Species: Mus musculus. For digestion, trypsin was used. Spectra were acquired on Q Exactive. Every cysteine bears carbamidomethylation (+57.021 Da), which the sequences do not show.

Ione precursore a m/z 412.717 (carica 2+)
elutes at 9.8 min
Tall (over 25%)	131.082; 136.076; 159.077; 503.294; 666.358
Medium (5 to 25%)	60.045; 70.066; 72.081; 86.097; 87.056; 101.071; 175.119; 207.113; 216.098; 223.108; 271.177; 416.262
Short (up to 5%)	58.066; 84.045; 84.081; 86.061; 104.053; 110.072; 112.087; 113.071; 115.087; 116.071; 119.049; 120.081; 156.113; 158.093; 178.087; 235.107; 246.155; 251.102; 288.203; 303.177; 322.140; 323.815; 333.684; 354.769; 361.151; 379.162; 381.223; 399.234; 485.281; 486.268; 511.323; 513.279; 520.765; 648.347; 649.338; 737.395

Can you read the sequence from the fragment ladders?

The precursor, m/z 412.717 with charge state 2+, has neutral mass 823.419 Da.

y ladder from the C-terminus, baseline water + proton = 19.018:
y1 175.119: +156.101 = R
y2 288.203: +113.084 = L/I
y3 416.262: +128.059 = Q
y4 503.294: +87.032 = S
y5 666.358: +163.064 = Y
y6 737.395: +71.037 = A
MH+ - last y ion: 87.03 = S

b series | from N-terminus | start H+ (1.007):
b2 159.077: +158.070 = a gap consistent with A + S, or G + T
b3 322.140: +163.063 = Y

The matching sequence is SAYSQIR, which has a calculated mass of 823.419 Da. These steps cannot tell L from I.

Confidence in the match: 0.99
Marked peaks: {"60.045": "a1+", "84.045": "imm(Q-NH3)", "86.097": "imm(L/I)", "101.071": "imm(Q)", "112.087": "imm(R-NH3)", "131.082": "a2+", "136.076": "imm(Y)", "158.093": "y1-NH3+", "159.077": "b2+", "175.119": "y1+", "207.113": "internal AY-CO", "216.098": "internal SQ", "223.108": "internal YS-CO", "235.107": "internal AY", "251.102": "internal YS", "271.177": "y2-NH3+", "288.203": "y2+", "322.140": "b3+", "333.684": "y5++", "361.151": "internal YSQ-H2O", "379.162": "internal YSQ", "399.234": "y3-NH3+", "416.262": "y3+", "485.281": "y4-H2O+", "486.268": "y4-NH3+", "503.294": "y4+", "648.347": "y5-H2O+", "666.358": "y5+", "737.395": "y6+"}